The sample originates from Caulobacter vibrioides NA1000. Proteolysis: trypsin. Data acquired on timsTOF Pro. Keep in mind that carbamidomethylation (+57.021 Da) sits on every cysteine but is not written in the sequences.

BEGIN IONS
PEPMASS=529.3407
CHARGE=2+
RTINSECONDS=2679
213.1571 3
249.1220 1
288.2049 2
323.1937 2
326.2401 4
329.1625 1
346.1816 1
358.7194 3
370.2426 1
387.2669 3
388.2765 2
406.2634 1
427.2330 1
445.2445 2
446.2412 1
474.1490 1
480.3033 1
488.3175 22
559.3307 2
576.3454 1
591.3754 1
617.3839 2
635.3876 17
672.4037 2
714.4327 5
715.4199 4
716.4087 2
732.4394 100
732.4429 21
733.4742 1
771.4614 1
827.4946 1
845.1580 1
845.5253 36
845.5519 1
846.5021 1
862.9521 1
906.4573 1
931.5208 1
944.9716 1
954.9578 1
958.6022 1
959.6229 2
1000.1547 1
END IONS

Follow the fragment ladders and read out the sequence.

Converting the precursor at m/z 529.3407 (2+) to neutral mass gives 1056.667 Da.

The y-ion series, read from the C-terminus, with a start of 19.018 (water plus a proton):
y2 288.2049: +269.1871 = possibly L/I + R (order not shown)
y3 387.2669: +99.0620 = V
y4 488.3175: +101.0506 = T
y5 635.3876: +147.0701 = F
y6 732.4394: +97.0518 = P
y7 845.5253: +113.0859 = L/I
y8 958.6022: +113.0769 = L/I
Last y ion to whole peptide (MH+): 99.07 = V

b fragments, read from the N-terminus, starting with one proton (1.007):
b2 213.1571: +212.1498 = possibly L/I + V (order not shown)
b3 326.2401: +113.0830 = L/I

Combined: VLLPFTV[269.1871]. These steps give only the mass of each gap. Mass does not tell L from I, so L stands for either.

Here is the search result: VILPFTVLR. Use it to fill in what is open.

- LR: calculated 269.185, observed 269.1871
The whole peptide comes to 1056.670 Da, against 1056.667 measured.

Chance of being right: 99%
What each peak is: 213.1571 = b2, 249.1220 = internal FT, 288.2049 = y2, 326.2401 = b3, 370.2426 = y3-NH3, 387.2669 = y3, 445.2445 = internal PFTV, 488.3175 = y4, 617.3839 = y5-H2O, 635.3876 = y5, 714.4327 = y6-H2O, 715.4199 = y6-NH3, 732.4394 = y6, 845.5253 = y7, 958.6022 = y8